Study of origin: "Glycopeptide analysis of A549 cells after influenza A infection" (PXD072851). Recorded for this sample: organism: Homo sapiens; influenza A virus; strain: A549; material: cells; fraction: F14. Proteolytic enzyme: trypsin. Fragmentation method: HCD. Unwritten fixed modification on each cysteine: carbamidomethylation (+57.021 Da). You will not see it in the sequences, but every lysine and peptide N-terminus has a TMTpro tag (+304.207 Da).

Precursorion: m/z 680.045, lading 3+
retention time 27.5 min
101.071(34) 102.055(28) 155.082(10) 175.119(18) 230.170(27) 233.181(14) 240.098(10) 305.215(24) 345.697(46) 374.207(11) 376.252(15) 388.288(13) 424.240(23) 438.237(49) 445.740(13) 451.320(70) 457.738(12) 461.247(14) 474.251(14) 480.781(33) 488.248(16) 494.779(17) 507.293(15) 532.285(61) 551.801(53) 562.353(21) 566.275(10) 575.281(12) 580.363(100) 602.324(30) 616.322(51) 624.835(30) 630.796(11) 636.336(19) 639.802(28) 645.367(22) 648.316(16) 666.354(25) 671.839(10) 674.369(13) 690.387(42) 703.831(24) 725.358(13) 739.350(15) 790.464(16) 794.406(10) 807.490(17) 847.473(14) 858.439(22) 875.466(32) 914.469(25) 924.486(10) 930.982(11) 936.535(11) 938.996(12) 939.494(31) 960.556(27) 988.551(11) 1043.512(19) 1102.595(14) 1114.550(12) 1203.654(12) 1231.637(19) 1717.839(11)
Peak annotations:
- 580.363: y2
- 451.320: y1
- 551.801: b8++
- 616.322: b9++
- 438.237: b6++
- 345.697: b4++
- 690.387: b4
- 101.071: immonium Q
- 875.466: b6
- 102.055: immonium E
- 960.556: a7
- 305.215: cleaved tag
- 858.439: b6-NH3
- 562.353: y2-H2O
- 1231.637: b9
- 494.779: b7++
- 807.490: y4
- 790.464: y4-NH3
- 1102.595: b8
- 847.473: a6
- 674.369: p-NH3+++
- 988.551: b7
- 374.207: b5++
- 936.535: y5
- 794.406: b12++
- 671.839: b10-NH3++
ID: RGGDGQINEQVEK, probability 0.99
Chemical formula: C73[13C]14H146N22[15N]4O29 | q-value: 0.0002 | Protein: Peroxisomal membrane protein PEX14 (PEX14, O75381) | Measured neutral mass: 2037.113 Da | Order not shown by the fragments: R1-D4, Q10-V11